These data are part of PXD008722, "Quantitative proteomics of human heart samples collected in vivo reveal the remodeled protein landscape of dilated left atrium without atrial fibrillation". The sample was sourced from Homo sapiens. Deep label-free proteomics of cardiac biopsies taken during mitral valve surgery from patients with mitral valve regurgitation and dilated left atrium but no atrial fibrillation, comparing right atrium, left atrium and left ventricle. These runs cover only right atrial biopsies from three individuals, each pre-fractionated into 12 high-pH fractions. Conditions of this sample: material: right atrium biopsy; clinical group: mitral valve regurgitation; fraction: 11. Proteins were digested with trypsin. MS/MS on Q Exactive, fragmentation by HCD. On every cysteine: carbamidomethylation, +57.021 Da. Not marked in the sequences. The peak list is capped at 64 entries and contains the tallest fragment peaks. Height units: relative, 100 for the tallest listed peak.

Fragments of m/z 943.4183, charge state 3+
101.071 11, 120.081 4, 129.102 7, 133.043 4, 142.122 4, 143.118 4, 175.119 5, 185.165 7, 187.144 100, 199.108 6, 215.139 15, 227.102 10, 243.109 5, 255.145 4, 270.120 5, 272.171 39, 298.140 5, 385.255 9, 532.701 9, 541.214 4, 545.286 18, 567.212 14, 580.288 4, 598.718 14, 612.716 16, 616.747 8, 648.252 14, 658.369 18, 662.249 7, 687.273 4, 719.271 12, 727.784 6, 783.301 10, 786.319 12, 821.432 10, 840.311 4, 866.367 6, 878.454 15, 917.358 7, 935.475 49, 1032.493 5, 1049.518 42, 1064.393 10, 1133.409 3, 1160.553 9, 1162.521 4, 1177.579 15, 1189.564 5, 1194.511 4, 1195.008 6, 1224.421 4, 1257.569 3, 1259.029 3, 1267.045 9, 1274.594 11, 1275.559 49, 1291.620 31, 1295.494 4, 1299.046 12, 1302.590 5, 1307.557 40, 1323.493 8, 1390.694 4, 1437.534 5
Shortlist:
* TIPEACRGDMM(+15.99)CVNQNGGYLCIPR - 50%
* TIPEACRGDM(+15.99)MCVNQNGGYLCIPR - 45%
Same sequence; the site is what is uncertain.
Assignments (best match): 101.07 immonium Q; 133.04 immonium C(cam); 175.12 y1; 187.14 a2; 199.11 internal PE-CO; 215.14 b2; 227.10 internal PE; 243.11 internal NQ; 255.15 y2-NH3; 272.17 y2; 298.14 internal PEA; 385.26 y3; 545.29 y4; 658.37 y5; 821.43 y6; 878.45 y7; 935.48 y8; 1032.49 y9-NH3; 1049.52 y9; 1160.55 y10-NH3; 1177.58 y10; 1194.51 y20^2; 1195.01 y20^2 13C; 1259.03 y21^2; 1274.59 y11-NH3; 1275.56 y22-CH4SO^2; 1291.62 y11; 1299.05 y22-NH3^2; 1307.56 y22^2; 1390.69 y12